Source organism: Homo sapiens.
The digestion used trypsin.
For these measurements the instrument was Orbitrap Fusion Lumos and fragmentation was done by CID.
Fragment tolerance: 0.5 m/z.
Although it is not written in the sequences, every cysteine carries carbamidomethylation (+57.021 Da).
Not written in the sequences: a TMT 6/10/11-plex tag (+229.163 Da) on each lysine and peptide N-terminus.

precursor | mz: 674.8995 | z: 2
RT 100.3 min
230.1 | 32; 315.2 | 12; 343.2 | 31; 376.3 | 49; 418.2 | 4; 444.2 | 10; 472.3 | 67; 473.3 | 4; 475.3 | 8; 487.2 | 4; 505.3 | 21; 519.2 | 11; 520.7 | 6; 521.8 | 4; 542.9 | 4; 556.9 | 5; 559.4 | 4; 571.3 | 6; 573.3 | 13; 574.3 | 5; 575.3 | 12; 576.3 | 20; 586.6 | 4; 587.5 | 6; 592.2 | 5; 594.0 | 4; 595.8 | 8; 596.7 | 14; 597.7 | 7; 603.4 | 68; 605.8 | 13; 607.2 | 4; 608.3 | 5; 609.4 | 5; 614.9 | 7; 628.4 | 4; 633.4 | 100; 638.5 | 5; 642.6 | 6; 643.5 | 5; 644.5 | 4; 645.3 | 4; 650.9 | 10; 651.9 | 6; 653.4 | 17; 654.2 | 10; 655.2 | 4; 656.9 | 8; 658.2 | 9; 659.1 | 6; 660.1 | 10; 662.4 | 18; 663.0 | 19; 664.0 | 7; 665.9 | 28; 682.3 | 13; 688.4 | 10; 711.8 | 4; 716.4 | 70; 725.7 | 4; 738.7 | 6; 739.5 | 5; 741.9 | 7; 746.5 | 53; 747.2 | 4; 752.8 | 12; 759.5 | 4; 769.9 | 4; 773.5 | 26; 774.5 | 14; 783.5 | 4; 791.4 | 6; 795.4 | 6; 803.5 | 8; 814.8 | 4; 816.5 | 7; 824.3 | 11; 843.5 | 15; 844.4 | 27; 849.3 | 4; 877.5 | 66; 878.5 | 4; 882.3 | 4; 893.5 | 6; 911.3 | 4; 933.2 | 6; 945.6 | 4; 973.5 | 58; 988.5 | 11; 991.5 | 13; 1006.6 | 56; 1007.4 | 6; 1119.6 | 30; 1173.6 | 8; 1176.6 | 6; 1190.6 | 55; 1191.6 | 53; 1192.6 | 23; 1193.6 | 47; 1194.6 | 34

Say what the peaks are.
y1 376.3, y2 505.3, y3 576.3, y4 633.4, y5 746.5, y6 877.5, y7 1006.6, b1 343.2, b2 472.3, b3 603.4, b4 716.4, b5 773.5, b6 844.4, b7 973.5, y3-NH3 559.4, y7-H2O 988.5, a1 315.2, a2 444.2, a3 575.3, a4 688.4, a7 945.6, precursor-H2O++ 665.9, b2 iso1 473.3, b5 iso1 774.5, y6 iso1 878.5, y7 iso1 1007.4

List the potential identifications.
#1 LEMLGAEK (confidence 99%)

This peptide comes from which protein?
Mediator of RNA polymerase II transcription subunit 20 (MED20, Q9H944), residues 28 to 35.

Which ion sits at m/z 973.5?
The identity of the m/z 973.5 peak is b7: the first 7 residues (LEMLGAE), charge 1+.